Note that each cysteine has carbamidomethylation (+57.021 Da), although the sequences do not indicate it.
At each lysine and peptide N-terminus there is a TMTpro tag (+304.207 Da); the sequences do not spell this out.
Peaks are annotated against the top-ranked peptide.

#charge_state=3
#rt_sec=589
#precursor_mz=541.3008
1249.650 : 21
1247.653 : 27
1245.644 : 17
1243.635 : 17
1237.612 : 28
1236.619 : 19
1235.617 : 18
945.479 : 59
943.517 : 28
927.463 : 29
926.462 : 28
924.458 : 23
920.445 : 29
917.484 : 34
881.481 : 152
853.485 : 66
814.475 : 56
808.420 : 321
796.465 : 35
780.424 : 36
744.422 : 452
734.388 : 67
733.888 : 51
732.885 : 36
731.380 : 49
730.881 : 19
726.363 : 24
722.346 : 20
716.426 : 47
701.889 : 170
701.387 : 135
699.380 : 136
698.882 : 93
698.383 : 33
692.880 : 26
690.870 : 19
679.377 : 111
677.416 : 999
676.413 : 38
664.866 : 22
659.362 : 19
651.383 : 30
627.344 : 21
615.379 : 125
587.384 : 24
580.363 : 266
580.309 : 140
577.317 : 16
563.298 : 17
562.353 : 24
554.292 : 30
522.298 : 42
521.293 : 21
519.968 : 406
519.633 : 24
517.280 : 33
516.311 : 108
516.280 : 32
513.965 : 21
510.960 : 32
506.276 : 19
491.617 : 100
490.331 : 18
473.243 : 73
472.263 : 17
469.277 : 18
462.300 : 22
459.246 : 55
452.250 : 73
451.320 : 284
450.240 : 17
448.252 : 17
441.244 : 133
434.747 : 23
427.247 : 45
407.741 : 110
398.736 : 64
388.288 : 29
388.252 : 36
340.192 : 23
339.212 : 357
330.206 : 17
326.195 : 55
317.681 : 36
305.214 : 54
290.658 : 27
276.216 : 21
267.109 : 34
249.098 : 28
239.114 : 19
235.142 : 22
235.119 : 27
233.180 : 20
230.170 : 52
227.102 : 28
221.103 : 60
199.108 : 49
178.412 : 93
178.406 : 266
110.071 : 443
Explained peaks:
| m/z | ion |
|---|---|
| 110.071 | immonium H |
| 199.108 | PE-CO internal |
| 227.102 | PE internal |
| 235.119 | HP internal |
| 239.114 | EH-CO internal |
| 249.098 | EH-H2O internal |
| 267.109 | EH internal |
| 305.214 | intact tag |
| 330.206 | y3-H2O++ |
| 339.212 | y3++ |
| 398.736 | y4-H2O++ |
| 407.741 | y4++ |
| 451.320 | y1 |
| 452.250 | b1 |
| 472.263 | y5++ |
| 473.243 | b5++ |
| 516.311 | b2-CH4SO |
| 519.968 | precursor-CH4SO+++ |
| 562.353 | y2-H2O |
| 577.317 | y7-NH3++ |
| 580.309 | b2 |
| 580.363 | y2 |
| 615.379 | b3-CH4SO |
| 651.383 | a3 |
| 677.416 | y3 |
| 679.377 | b3 |
| 744.422 | b4-CH4SO |
| 780.424 | a4 |
| 796.465 | y4-H2O |
| 808.420 | b4 |
| 814.475 | y4 |
| 881.481 | b5-CH4SO |
| 917.484 | a5 |
| 927.463 | b5-H2O |
| 943.517 | y5 |
| 945.479 | b5 |
ID: M[+15.9949]QVEHPEK
Estimated confidence: secure
Molecular formula: C58[13C]14H118N14[15N]4O21S | Calculated mass: 1620.8791 Da | Error: +0.9 ppm | Share of listed intensity explained: 65% | Bonds covered: 7 of 7 | Source protein: Procollagen galactosyltransferase 1 (COLGALT1, Q8NBJ5) | Location: 472-479 | Protein's organism: Homo sapiens | Neutral mass: 1620.881 Da

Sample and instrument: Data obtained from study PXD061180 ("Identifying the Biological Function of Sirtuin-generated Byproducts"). Species sampled: Homo sapiens. The sample: strain: HCT116; material: cell lysate; extract: soluble fraction after 48-58 °C heat gradient; multiplexed treatments: water control, O-acetyl-ADP-ribose, ADP-ribose, nicotinamide, NAD, AMP (1 mM each). Protein cleavage by trypsin. The peptide ions were fragmented by HCD; the mass spectrometer was Orbitrap Fusion Lumos.